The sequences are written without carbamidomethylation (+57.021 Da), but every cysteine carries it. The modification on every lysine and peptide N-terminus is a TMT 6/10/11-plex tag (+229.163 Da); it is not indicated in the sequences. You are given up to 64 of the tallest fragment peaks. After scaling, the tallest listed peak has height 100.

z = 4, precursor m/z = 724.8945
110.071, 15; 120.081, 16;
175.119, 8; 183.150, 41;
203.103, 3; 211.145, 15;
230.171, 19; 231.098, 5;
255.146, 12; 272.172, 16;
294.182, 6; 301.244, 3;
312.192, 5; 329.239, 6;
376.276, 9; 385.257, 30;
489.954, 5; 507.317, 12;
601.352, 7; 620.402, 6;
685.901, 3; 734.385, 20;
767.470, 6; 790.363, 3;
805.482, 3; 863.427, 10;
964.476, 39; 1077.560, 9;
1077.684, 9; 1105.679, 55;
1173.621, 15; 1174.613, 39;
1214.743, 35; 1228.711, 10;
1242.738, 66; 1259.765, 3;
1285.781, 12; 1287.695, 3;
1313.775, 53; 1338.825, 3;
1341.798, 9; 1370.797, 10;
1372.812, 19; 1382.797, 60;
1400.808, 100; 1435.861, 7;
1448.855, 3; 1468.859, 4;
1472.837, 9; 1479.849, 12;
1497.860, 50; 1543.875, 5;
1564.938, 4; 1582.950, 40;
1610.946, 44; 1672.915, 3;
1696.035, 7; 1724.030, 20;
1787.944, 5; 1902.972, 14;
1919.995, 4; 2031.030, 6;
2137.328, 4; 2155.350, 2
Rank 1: FVHEKEIMAEDDQVFLMK
Chance of being right: 90%
Modified residues: only the fixed ones | Chemical formula: C123[13C]12H213N26[15N]3O36S2 | Error: +0.2 ppm | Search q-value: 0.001 | Protein match: Cytoplasmic dynein 1 light intermediate chain 1 (DYNC1LI1, Q9Y6G9) | Position in protein: 361-378 | Organism: Homo sapiens | Precursor neutral mass: 2895.549 Da | Residues whose order the peaks leave open: F1-E6
Peak annotations: 376.276 y1, 507.317 y2, 620.402 y3, 767.470 y4, 1228.711 b6, 1341.798 b7, 1472.837 b8, 1543.875 b9, 1672.915 b10, 1787.944 b11, 1902.972 b12, 2031.030 b13, 110.071 imm H, 120.081 imm F, 230.171 intact tag

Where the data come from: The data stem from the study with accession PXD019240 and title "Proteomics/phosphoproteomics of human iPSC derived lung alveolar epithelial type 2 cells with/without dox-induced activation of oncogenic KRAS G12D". The sample was obtained from Homo sapiens. Sample conditions: strain: iPSC line with NKX2-1 GFP and SFTPC tdTomato reporters; material: iPSC-derived alveolar epithelial type 2 cells; genotype: doxycycline-inducible KRAS G12D in AAVS1; extract: whole proteome; tmt mix: doxycycline vs vehicle. Digestion of the proteins employed trypsin. Instrument | Q Exactive HF-X. The software merged each recognised isotope cluster into one peak at charge 1.